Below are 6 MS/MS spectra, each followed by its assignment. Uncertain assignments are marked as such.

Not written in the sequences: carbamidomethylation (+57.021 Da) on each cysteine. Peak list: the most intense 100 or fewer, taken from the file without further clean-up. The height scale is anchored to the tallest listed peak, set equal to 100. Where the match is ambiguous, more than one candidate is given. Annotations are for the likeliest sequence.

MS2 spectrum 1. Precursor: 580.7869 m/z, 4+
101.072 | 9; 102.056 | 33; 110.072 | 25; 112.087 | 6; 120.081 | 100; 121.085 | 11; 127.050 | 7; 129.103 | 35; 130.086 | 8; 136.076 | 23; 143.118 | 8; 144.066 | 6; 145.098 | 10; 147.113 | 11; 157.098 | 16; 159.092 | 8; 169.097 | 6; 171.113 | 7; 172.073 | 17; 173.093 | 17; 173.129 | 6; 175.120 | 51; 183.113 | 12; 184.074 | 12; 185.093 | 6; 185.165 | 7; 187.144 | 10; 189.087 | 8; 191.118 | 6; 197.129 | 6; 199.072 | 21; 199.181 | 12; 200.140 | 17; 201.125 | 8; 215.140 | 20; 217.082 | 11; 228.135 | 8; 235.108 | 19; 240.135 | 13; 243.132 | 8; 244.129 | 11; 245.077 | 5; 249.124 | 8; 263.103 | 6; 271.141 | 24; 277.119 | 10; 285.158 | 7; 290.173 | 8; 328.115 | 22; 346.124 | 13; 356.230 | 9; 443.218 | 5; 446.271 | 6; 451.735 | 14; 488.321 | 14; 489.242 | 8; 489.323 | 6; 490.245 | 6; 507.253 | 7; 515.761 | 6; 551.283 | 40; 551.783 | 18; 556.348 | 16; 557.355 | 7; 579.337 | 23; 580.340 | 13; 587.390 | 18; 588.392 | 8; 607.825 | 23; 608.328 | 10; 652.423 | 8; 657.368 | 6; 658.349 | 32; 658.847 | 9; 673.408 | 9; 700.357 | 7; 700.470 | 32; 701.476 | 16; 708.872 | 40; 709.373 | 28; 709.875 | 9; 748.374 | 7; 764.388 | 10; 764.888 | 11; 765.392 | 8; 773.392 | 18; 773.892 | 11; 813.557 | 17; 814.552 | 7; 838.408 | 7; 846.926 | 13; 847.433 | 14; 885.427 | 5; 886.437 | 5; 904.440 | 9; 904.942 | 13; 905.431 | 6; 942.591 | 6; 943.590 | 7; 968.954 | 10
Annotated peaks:
| m/z | ion |
|---|---|
| 175.12 | y1+ |
| 290.17 | y4++ |
| 451.74 | y7++ |
| 515.76 | y8++ |
| 551.28 | y9++ |
| 607.83 | y10++ |
| 658.35 | y11++ |
| 708.87 | y12++ |
| 773.39 | y13++ |
| 846.93 | y14++ |
| 904.44 | y15++ |
| 968.95 | y16++ |
| 157.10 | b2+ |
| 271.14 | b3+ |
| 748.37 | y6-NH3+ |
| 885.43 | y7-NH3+ |
| 443.22 | y7-NH3++ |
| 507.25 | y8-NH3++ |
| 700.36 | y12-NH3++ |
| 764.39 | y13-H2O++ |
| 764.89 | y13-NH3++ |
| 838.41 | y14-NH3++ |
| 129.10 | a2+ |
| 172.07 | internal-GN |
| 187.14 | internal-TI-CO |
| 189.09 | internal-DT-CO |
| 197.13 | internal-TI-H2O |
| 199.07 | internal-DT-H2O |
| 200.14 | internal-NL-CO |
| 215.14 | internal-TI |
| 217.08 | internal-DT |
| 228.14 | internal-NL |
| 235.11 | internal-DF-CO |
| 245.08 | internal-ED |
| 249.12 | internal-TF |
| 263.10 | internal-DF |
| 277.12 | internal-FE |
| 285.16 | internal-GNL |
| 101.07 | immonium Q |
| 102.06 | immonium E |
| 110.07 | immonium H |
| 112.09 | immonium R-NH3 |
| 120.08 | immonium F |
| 121.09 | immonium F isotope |
| 551.78 | y9++ isotope |
| 608.33 | y10++ isotope |
| 658.85 | y11++ isotope |
| 709.37 | y12++ isotope |
| 709.88 | y12++ 2nd isotope |
| 765.39 | y13-NH3++ isotope |
| 773.89 | y13++ isotope |
| 847.43 | y14++ isotope |
| 886.44 | y7-NH3+ isotope |
| 904.94 | y15++ isotope |
Best candidate: VGNLEDFETTIAQHADTFRR [near certain]
Precursor error: -2.5 ppm | Bonds covered: 14 of 19 | From protein: 26S proteasome non-ATPase regulatory subunit 3 (rpn-3, Q7S4G9) | Residues the ladder does not order: V1-G2, H14-D16, T17-R19

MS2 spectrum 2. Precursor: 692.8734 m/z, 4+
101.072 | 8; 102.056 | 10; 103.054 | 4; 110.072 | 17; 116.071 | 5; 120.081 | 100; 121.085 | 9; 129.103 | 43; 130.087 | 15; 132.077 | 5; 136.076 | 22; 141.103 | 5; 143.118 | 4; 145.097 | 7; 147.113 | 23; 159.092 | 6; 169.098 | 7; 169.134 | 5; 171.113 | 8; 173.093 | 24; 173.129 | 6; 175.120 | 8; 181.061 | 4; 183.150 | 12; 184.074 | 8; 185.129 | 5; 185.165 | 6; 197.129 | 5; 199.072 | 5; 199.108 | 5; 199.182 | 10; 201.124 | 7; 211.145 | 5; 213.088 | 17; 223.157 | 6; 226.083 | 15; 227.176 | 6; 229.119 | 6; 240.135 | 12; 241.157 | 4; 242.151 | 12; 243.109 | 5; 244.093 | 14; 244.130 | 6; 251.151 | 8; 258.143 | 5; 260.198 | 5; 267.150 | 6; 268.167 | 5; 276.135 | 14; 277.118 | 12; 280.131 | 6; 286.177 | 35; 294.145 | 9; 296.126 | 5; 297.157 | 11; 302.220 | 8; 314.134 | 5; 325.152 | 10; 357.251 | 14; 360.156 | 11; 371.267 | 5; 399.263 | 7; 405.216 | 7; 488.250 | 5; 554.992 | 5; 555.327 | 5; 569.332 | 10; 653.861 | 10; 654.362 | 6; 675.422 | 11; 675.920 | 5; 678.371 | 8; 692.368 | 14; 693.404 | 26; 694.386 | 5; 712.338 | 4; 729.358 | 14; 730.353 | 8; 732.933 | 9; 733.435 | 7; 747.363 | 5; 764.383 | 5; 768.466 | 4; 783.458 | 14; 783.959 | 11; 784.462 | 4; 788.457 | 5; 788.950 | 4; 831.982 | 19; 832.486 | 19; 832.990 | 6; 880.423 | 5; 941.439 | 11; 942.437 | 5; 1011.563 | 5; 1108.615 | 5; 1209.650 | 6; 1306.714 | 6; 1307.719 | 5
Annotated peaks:
| m/z | ion |
|---|---|
| 147.11 | y1+ |
| 260.20 | y2+ |
| 357.25 | y3+ |
| 768.47 | y7+ |
| 675.42 | y12++ |
| 732.93 | y13++ |
| 783.46 | y14++ |
| 831.98 | y15++ |
| 554.99 | y15+++ |
| 1011.56 | y18++ |
| 244.09 | b2+ |
| 747.36 | b6+ |
| 129.10 | y1-H2O+ |
| 130.09 | y1-NH3+ |
| 226.08 | b2-H2O+ |
| 325.15 | b3-H2O+ |
| 729.36 | b6-H2O+ |
| 941.44 | b8-H2O+ |
| 102.06 | a1+ |
| 296.13 | internal-PTD-H2O |
| 314.13 | internal-PTD |
| 360.16 | internal-FPD |
| 405.22 | internal-EKF |
| 488.25 | internal-KFPD |
| 101.07 | immonium Q |
| 120.08 | immonium F |
| 121.09 | immonium F isotope |
| 555.33 | y15+++ isotope |
| 675.92 | y12++ isotope |
| 733.44 | y13++ isotope |
| 783.96 | y14++ isotope |
| 784.46 | y14++ 2nd isotope |
| 832.49 | y15++ isotope |
| 832.99 | y15++ 2nd isotope |
| 942.44 | b8-H2O+ isotope |
Best candidate: ENVEKFPDFPTDQAIIRPLSNPIK [near certain]
Precursor error: +3.6 ppm | Bonds covered: 10 of 23 | From protein: dihydroxy-acid dehydratase (NCU04579, Q1K658) | Residues the ladder does not order: E1-N2, V3-F6, P7-F9, Q13-R17, P18-N21

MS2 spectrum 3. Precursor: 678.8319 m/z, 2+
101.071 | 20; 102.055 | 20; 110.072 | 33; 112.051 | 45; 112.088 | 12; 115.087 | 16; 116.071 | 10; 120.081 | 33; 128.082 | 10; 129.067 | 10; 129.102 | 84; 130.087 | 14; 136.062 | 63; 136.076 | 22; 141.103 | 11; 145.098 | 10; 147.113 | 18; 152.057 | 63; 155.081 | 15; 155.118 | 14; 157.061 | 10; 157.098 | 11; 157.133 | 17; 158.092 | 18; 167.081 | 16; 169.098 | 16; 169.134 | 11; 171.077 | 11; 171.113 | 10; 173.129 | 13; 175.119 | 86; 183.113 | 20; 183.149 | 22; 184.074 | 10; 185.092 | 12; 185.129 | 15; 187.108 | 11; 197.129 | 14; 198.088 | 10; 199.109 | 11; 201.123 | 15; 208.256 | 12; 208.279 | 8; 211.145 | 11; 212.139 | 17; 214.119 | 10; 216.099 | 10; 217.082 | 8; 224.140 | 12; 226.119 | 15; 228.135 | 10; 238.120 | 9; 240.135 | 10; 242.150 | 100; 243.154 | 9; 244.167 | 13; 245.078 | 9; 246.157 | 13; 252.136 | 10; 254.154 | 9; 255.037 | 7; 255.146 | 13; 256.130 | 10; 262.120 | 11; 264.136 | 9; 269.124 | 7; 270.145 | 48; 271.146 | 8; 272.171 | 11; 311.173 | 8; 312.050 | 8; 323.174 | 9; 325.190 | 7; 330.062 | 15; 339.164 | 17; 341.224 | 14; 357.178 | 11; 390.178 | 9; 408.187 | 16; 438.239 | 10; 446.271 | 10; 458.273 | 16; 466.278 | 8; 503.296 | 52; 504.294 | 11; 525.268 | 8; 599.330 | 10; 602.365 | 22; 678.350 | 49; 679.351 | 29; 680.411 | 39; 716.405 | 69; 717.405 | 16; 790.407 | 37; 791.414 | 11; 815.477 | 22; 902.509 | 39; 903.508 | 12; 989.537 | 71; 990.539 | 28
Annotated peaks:
| m/z | ion |
|---|---|
| 175.12 | y1+ |
| 246.16 | y2+ |
| 446.27 | y4+ |
| 503.30 | y5+ |
| 602.37 | y6+ |
| 716.41 | y7+ |
| 815.48 | y8+ |
| 902.51 | y9+ |
| 989.54 | y10+ |
| 255.04 | b2+ |
| 158.09 | y1-NH3+ |
| 157.06 | b2-H3PO4+ |
| 270.15 | b3-H3PO4+ |
| 357.18 | b4-H3PO4+ |
| 112.09 | immonium R-NH3 |
| 271.15 | b3-H3PO4+ isotope |
| 717.41 | y7+ isotope |
| 903.51 | y9+ isotope |
| 990.54 | y10+ isotope |
Best candidate: SS(+79.97)ISSVNVGSLAR [likely] / S(+79.97)SISSVNVGSLAR [long shot]
From protein: histidine kinase (nik-2, V5IR18)

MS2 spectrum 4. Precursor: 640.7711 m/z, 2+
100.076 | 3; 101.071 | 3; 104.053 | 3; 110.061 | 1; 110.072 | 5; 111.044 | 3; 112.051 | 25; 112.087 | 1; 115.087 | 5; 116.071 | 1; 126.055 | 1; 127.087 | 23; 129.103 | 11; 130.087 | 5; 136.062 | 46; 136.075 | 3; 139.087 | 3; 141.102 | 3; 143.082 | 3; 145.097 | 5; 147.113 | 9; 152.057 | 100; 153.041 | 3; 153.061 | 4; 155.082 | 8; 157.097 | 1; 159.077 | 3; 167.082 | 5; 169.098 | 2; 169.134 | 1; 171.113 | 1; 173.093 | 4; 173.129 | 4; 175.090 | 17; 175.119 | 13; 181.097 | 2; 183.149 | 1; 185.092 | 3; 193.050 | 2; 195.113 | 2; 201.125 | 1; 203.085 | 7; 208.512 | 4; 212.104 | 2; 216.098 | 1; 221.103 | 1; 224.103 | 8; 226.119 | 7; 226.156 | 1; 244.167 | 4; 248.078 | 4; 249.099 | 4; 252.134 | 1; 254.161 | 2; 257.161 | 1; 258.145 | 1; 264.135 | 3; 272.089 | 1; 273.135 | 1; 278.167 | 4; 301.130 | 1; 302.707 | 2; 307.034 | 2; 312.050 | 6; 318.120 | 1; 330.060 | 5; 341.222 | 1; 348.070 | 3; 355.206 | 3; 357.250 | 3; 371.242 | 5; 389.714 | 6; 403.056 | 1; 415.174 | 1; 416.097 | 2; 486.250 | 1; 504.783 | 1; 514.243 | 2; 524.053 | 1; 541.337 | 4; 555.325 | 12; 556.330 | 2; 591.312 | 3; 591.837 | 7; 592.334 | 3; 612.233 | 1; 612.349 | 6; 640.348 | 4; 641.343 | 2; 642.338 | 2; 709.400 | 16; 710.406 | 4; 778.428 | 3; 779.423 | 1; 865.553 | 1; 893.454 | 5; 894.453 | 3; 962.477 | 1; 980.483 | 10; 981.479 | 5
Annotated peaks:
| m/z | ion |
|---|---|
| 175.12 | y1+ |
| 371.24 | y3+ |
| 555.33 | y5+ |
| 612.35 | y6+ |
| 709.40 | y7+ |
| 355.21 | y7++ |
| 203.09 | b2+ |
| 257.16 | y2-NH3+ |
| 778.43 | y8-H3PO4+ |
| 389.71 | y8-H3PO4++ |
| 893.45 | y9-H3PO4+ |
| 980.48 | y10-H3PO4+ |
| 175.09 | a2+ |
| 252.13 | internal-PGP |
| 104.05 | immonium M |
| 112.09 | immonium R-NH3 |
| 556.33 | y5+ isotope |
| 710.41 | y7+ isotope |
| 894.45 | y9-H3PO4+ isotope |
| 981.48 | y10-H3PO4+ isotope |
Best candidate: AMSDS(+79.97)PGPSPVR [near certain]
Precursor error: +0.7 ppm | Bonds covered: 6 of 11 | From protein: Bromo domain-containing protein (NCU09482, Q7SC01) | Residues the ladder does not order: A1-M2, S3-S5, P8-S9, P10-V11

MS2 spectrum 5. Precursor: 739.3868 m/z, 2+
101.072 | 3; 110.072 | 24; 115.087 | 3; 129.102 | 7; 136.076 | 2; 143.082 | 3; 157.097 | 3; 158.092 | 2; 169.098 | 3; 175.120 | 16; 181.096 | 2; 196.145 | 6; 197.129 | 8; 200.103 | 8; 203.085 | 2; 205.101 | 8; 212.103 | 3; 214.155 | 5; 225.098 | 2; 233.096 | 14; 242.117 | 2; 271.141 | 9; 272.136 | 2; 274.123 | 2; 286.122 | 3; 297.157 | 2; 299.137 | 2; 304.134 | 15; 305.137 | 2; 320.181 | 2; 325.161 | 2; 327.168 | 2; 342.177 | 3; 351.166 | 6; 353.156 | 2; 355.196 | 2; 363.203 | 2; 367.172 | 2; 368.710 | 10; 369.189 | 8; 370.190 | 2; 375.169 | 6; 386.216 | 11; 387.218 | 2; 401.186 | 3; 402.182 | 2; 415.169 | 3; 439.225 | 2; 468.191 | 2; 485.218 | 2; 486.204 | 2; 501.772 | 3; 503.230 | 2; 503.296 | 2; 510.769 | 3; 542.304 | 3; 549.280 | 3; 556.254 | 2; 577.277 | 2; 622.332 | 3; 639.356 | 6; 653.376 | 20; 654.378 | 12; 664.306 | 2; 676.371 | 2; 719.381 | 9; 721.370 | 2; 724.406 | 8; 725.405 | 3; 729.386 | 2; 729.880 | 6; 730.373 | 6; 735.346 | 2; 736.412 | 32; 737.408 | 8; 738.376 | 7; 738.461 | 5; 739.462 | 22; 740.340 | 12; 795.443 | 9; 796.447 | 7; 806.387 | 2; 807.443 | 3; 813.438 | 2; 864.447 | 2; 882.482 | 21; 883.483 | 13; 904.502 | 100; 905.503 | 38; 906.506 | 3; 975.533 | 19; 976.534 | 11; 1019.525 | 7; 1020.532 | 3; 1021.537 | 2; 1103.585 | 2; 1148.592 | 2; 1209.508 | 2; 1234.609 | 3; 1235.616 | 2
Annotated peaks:
| m/z | ion |
|---|---|
| 175.12 | y1+ |
| 542.30 | y5+ |
| 639.36 | y6+ |
| 736.41 | y7+ |
| 368.71 | y7++ |
| 807.44 | y8+ |
| 904.50 | y9+ |
| 975.53 | y10+ |
| 1103.59 | y11+ |
| 233.10 | b2+ |
| 304.13 | b3+ |
| 375.17 | b4+ |
| 503.23 | b5+ |
| 158.09 | y1-NH3+ |
| 622.33 | y6-NH3+ |
| 719.38 | y7-NH3+ |
| 286.12 | b3-H2O+ |
| 485.22 | b5-H2O+ |
| 486.20 | b5-NH3+ |
| 556.25 | b6-H2O+ |
| 205.10 | a2+ |
| 115.09 | internal-AA-CO |
| 143.08 | internal-AA |
| 169.10 | internal-AP |
| 200.10 | internal-AQ |
| 203.09 | internal-MA |
| 271.14 | internal-AAQ |
| 274.12 | internal-MAA |
| 297.16 | internal-QAP |
| 342.18 | internal-AAQA |
| 363.20 | internal-PAPP |
| 402.18 | internal-MAAQ |
| 101.07 | immonium Q |
| 305.14 | b3+ isotope |
| 905.50 | y9+ isotope |
| 906.51 | y9+ 2nd isotope |
| 976.53 | y10+ isotope |
Best candidate: TMAAQAPAPPPAAQR [near certain]
Precursor error: +5.6 ppm | Bonds covered: 10 of 14 | From protein: Bromodomain protein-3 (bdp-3, V5IPQ4) | Residues the ladder does not order: T1-M2, P11-Q14

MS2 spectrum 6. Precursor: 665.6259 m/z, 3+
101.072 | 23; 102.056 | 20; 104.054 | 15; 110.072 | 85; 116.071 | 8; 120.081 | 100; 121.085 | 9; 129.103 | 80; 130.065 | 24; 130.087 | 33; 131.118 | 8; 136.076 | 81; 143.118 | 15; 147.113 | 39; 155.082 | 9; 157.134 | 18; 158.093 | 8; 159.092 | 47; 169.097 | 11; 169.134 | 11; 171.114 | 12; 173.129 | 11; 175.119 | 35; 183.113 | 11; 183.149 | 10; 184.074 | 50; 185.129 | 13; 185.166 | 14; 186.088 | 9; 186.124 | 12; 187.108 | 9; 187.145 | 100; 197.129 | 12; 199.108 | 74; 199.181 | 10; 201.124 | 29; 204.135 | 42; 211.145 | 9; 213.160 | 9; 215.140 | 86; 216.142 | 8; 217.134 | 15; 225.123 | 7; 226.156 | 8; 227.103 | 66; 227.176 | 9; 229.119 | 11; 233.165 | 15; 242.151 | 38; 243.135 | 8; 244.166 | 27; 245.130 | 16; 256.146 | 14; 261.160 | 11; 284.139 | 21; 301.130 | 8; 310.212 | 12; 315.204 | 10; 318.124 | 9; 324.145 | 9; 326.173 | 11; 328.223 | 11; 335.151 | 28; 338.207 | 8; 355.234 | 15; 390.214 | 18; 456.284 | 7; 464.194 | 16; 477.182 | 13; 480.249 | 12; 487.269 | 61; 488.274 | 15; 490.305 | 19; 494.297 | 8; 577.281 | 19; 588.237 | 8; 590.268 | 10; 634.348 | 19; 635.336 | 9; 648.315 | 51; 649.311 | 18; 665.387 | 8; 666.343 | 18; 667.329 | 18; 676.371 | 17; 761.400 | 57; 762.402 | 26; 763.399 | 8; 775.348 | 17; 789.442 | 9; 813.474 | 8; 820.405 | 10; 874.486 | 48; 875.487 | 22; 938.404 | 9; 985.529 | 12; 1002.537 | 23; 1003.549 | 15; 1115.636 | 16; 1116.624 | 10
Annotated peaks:
| m/z | ion |
|---|---|
| 147.11 | y1+ |
| 204.14 | y2+ |
| 390.21 | y3+ |
| 487.27 | y4+ |
| 590.27 | y14+++ |
| 227.10 | b2+ |
| 326.17 | b3+ |
| 588.24 | b10++ |
| 129.10 | y1-H2O+ |
| 130.09 | y1-NH3+ |
| 186.12 | y2-H2O+ |
| 187.11 | y2-NH3+ |
| 199.11 | a2+ |
| 102.06 | immonium E |
| 110.07 | immonium H |
| 120.08 | immonium F |
| 136.08 | immonium Y |
| 159.09 | immonium W |
| 121.09 | immonium F isotope |
| 488.27 | y4+ isotope |
Best candidate: PEVDDDGFYHWFPWGK [very likely]
Precursor error: -3.8 ppm | Bonds covered: 7 of 15 | From protein: Uncharacterized protein (NCU04049, Q7RZG7) | Residues the ladder does not order: P1-E2, D4-H10, W11-F12

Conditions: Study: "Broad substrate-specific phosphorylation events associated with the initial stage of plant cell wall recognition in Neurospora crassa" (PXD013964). Source organism: Neurospora crassa. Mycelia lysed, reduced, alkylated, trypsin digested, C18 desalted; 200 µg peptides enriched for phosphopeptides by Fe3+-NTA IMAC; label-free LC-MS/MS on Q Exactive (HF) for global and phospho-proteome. The protease here was trypsin.